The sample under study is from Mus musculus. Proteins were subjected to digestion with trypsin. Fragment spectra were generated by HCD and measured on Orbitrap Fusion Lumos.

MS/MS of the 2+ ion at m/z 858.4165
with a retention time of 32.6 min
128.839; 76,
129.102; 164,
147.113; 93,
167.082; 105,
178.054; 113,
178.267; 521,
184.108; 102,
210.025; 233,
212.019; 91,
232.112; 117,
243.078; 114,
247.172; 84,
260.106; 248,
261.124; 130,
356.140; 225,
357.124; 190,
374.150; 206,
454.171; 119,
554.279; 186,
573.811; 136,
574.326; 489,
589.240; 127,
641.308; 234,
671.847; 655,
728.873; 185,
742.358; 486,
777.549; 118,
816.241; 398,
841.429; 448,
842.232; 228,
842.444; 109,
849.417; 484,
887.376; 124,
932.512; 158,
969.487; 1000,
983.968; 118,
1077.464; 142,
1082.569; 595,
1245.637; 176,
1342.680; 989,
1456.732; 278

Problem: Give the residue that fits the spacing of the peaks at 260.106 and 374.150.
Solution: Gap 114.044: asparagine (N), residue mass 114.043.

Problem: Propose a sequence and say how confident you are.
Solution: QMNPYIQVTSHQNR (99%)

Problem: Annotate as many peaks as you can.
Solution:
  554.279 y4
  641.308 y5
  742.358 y6
  841.429 y7
  969.487 y8
  1082.569 y9
  1245.637 y10
  1342.680 y11
  671.847 y11^2+
  1456.732 y12
  728.873 y12^2+
  260.106 b2
  374.150 b3
  243.078 b2-NH3
  356.140 b3-H2O
  357.124 b3-NH3
  454.171 b4-NH3
  232.112 a2
  849.417 parent-H2O^2+
  261.124 PY internal

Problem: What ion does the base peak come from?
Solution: Assignment for m/z 969.487: y8, i.e. the last 8 residues (QVTSHQNR), charge 1+.